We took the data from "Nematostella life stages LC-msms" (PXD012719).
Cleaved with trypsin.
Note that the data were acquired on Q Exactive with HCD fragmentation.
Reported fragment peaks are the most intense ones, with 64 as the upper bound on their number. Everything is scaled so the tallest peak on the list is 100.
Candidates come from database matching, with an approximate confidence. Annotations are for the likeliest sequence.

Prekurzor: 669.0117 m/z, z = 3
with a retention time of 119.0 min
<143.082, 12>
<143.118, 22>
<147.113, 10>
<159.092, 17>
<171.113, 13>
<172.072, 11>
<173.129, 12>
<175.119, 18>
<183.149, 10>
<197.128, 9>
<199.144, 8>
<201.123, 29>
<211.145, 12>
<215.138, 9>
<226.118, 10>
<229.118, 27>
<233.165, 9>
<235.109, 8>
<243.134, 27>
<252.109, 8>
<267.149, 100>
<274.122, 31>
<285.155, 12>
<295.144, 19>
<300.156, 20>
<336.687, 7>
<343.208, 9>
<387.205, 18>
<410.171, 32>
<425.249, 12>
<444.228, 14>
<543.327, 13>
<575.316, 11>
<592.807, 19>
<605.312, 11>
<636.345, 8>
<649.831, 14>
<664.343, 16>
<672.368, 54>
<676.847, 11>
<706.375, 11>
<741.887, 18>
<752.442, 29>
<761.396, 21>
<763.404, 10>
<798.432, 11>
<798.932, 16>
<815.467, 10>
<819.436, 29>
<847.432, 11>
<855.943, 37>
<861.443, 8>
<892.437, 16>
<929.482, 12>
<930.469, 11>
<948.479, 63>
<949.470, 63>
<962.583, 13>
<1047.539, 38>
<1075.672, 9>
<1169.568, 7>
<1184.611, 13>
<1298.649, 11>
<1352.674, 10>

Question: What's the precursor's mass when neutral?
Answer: The value is 2004.013 Da, the product of (m/z − 1.00728) and 3.

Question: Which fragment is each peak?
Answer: 175.12 (y1) | 575.32 (y5) | 672.37 (y6) | 336.69 (y6(2+)) | 819.44 (y7) | 948.48 (y8) | 1047.54 (y9) | 1184.61 (y10) | 592.81 (y10(2+)) | 1298.65 (y11) | 649.83 (y11(2+)) | 706.38 (y12(2+)) | 741.89 (y13(2+)) | 798.43 (y14(2+)) | 855.94 (y15(2+)) | 929.48 (y16(2+)) | 295.14 (b2) | 410.17 (b3) | 930.47 (y8-18) | 847.43 (y15-17(2+)) | 1169.57 (b10-17) | 267.15 (a2) | 173.13 (int SL-28) | 201.12 (int SL) | 229.12 (int DL) | 252.11 (int NH) | 300.16 (int DLA) | 798.93 (y14(2+) M+1)

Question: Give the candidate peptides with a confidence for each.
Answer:
  FFDLALNHVEFPSLAER 99%

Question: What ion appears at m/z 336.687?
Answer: At m/z 336.687 the ion is y6(2+), which denotes the last 6 residues (PSLAER), charge 2+.